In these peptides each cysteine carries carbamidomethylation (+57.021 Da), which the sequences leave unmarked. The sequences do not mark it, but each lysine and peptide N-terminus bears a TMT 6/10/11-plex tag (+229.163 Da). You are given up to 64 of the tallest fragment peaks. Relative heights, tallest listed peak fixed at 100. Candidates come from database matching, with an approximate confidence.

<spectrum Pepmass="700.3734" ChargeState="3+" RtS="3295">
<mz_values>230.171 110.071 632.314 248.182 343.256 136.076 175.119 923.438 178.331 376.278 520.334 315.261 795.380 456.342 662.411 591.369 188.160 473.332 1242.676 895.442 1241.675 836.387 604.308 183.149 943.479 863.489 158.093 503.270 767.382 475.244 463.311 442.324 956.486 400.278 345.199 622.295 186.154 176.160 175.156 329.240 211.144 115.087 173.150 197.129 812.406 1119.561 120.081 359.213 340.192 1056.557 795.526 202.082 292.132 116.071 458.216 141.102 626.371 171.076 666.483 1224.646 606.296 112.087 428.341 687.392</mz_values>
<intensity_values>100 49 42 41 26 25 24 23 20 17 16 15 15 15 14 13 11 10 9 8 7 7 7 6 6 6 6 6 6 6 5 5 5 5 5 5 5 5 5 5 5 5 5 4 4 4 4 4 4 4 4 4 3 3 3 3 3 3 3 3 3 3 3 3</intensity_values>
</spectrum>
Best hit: DTGEYQITVSNAAGSK
Estimated confidence: 0.99
Other candidates: none close
Formula: C84[13C]8H149N21[15N]2O32; Observed mass: 2098.098 Da
Annotation: 136.08 (Y immonium); 230.17 (intact tag); 345.20 (b1); 376.28 (y1); 463.31 (y2); 503.27 (b3); 520.33 (y3); 591.37 (y4); 632.31 (b4); 662.41 (y5); 767.38 (a5); 795.38 (b5); 863.49 (y7); 895.44 (a6); 923.44 (b6); 1119.56 (b8-H2O)

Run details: Sampled organism(s): Homo sapiens. The study screens proteins in lower extremity arteries from patients with type 2 diabetes and from non-diabetic controls to find therapeutic targets for diabetic vascular complications. Three diabetic and three control artery samples, obtained at amputation, were labelled with a 6-plex TMT and measured together in repeated injections. The sample was digested using trypsin. MS/MS on TripleTOF 5600, fragmentation by HCD.